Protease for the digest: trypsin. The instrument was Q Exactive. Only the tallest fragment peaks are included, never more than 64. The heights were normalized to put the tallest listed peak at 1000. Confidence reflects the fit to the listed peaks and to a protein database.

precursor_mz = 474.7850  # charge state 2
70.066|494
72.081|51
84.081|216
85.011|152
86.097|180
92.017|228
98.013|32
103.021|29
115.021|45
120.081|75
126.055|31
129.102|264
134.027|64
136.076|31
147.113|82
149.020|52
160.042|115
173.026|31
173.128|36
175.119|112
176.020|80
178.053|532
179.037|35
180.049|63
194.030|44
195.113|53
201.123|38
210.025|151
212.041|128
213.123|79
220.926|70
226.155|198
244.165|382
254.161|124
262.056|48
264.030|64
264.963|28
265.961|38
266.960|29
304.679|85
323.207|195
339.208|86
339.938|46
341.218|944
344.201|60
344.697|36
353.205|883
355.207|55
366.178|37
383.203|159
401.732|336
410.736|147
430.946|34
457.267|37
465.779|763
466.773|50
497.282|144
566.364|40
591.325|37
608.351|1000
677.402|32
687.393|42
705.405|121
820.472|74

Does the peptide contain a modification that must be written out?
None.

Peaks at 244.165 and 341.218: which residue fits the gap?
A residue mass of 97.053, that of proline (P), matches the observed gap of 97.053.

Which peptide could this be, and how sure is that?
PREPKPPK
Assignment confidence: strong, 95%
Could also be: none in contention

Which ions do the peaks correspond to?
y1+ = 147.113, y2+ = 244.165, y3+ = 341.218, y5+ = 566.364, b2+ = 254.161, b3+ = 383.203, b5+ = 608.351, b5++ = 304.679, b6+ = 705.405, b6++ = 353.205, b7++ = 401.732, y1-H2O+ = 129.102, y2-H2O+ = 226.155, y3-H2O+ = 323.207, y6-H2O+ = 677.402, b3-NH3+ = 366.178, b5-NH3+ = 591.325, b6-H2O+ = 687.393, b6-H2O++ = 344.201, a3+ = 355.207, prec-H2O++ = 465.779, internal PP = 195.113, imm(P) = 70.066, imm(K-NH3) = 84.081

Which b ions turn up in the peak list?
b2, b3, b5, b6 and b7.

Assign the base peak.
m/z 608.351 = b5+; the first 5 residues (PREPK), charge 1+.

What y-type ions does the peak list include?
y1, y2, y3 and y5.

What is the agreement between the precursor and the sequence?
The calculated m/z equals 474.7849; accordingly, the error equals +0.2 ppm.